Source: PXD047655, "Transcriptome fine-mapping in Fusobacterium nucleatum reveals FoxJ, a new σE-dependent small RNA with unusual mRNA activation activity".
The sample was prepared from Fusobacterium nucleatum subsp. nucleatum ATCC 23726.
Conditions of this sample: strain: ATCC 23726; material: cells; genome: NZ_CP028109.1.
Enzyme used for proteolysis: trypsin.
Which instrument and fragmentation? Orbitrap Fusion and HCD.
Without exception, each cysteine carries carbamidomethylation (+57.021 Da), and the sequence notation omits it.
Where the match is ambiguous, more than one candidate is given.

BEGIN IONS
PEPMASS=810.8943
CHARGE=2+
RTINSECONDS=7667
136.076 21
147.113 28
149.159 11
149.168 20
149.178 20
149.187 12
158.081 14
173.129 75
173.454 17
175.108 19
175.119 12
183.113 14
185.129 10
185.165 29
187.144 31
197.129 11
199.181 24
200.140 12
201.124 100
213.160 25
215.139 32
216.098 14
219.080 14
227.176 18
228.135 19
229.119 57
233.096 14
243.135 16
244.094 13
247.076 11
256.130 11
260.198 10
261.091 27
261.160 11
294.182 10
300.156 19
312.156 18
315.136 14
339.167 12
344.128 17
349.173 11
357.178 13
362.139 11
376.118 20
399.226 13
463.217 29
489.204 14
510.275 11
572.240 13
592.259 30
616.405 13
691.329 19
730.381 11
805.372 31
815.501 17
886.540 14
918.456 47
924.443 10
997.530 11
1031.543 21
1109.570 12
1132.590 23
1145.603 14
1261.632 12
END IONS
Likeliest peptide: N(+0.98)LMETILNVENSDK
Assignment confidence: 98%
Modifications: deamidation on N1
Monoisotopic mass: 1619.7713 Da
Share of listed intensity explained: 36%
Cleavages seen: 11 of 13
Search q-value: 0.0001
Protein match: Glucose-6-phosphate isomerase (pgi, Q8RHH5)
Species: Fusobacterium nucleatum
Neutral mass: 1619.774 Da
Peak identities: {"y(1)": 147.113, "y(3)": 349.173, "y(4)": 463.217, "y(5)": 592.259, "y(6)": 691.329, "y(7)": 805.372, "y(8)": 918.456, "y(9)": 1031.543, "y(10)": 1132.590, "y(11)": 1261.632, "b(2)": 229.119, "b(4)": 489.204, "b(5)-H2O": 572.240, "a(2)": 201.124, "MET-H2O internal": 344.128, "MET internal": 362.139}